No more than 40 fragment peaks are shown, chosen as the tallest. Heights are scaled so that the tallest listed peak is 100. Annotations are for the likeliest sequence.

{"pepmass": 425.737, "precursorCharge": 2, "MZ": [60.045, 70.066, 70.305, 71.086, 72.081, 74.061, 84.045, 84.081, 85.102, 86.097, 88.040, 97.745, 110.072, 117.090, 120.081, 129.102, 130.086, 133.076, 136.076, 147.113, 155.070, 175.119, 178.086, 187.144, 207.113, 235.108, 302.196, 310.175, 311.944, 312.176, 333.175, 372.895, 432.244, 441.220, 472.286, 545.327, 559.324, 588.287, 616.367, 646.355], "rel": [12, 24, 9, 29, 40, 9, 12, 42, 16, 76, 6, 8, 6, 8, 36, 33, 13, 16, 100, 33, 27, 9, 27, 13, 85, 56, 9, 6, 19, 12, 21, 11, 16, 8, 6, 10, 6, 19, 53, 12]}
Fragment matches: 60.045 -> a1; 72.081 -> V immonium; 84.045 -> E-H2O immonium; 84.081 -> K-NH3 immonium; 86.097 -> L/I immonium; 120.081 -> F immonium; 129.102 -> y1-H2O; 130.086 -> y1-NH3; 147.113 -> y1; 207.113 -> a2; 235.108 -> b2; 432.244 -> y4; 545.327 -> y5; 616.367 -> y6
Likeliest peptide: SFALEGVK (0.40) / AYALVGEK (0.35)
Different peptides fit this precursor.
Neutral mass: 849.459 Da

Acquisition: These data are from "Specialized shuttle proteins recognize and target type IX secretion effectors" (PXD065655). The sample analysed here came from Flavobacterium johnsoniae. Recorded for this sample: strain: CJ1827 (streptomycin-resistant derivative of ATCC 17061); material: cell lysate; medium: Casitone Yeast Extract (CYE); extract: anti-GFP co-immunoprecipitation after DSSO cross-linking. Cleaved with trypsin. Data were collected on Q Exactive Plus. Peaks come from MaxQuant's processed lists, in which most multiply charged fragments are given as 1+.